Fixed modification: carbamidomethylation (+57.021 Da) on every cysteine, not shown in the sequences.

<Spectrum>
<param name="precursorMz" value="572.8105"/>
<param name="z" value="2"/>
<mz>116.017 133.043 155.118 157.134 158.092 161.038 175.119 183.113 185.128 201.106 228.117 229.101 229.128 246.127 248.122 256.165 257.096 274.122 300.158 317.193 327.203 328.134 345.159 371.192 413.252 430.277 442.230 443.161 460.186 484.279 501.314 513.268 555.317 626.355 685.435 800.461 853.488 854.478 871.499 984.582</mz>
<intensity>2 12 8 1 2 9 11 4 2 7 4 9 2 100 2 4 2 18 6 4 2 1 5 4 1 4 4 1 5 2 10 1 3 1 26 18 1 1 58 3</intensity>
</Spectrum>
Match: CIADLAALAAR [high]
Modifications: only the fixed ones; Elemental formula: C48H85N15O15S; Precursor mass error: -0.5 ppm; Matched intensity: 82%; Measured neutral mass: 1143.606 Da
Ion assignments:
  175.12 y1
  317.19 y3
  430.28 y4
  501.31 y5
  685.44 y7
  800.46 y8
  871.50 y9
  984.58 y10
  274.12 b2
  345.16 b3
  460.19 b4
  158.09 y1-NH3
  229.13 y2-NH3
  413.25 y4-NH3
  853.49 y9-H2O
  854.48 y9-NH3
  133.04 a1
  246.13 a2
  157.13 int IA-CO
  185.13 int IA
  256.17 int LAA
  327.20 int AALA
  371.19 int ADLA

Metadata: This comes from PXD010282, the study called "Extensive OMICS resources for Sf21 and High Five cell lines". Species listed for the study: Spodoptera frugiperda and Trichoplusia ni. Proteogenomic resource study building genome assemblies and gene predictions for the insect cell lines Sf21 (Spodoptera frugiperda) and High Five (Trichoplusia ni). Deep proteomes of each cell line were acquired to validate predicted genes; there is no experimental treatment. Conditions of this sample: strain: Sf21; material: cells; extract: tryptic peptides, high pH reversed-phase prefractionated; method: MaxQuant Andromeda peak list, HCD FTMS. Digestion protease: trypsin. Fragments with a clear isotope pattern were recalculated as singly charged ions.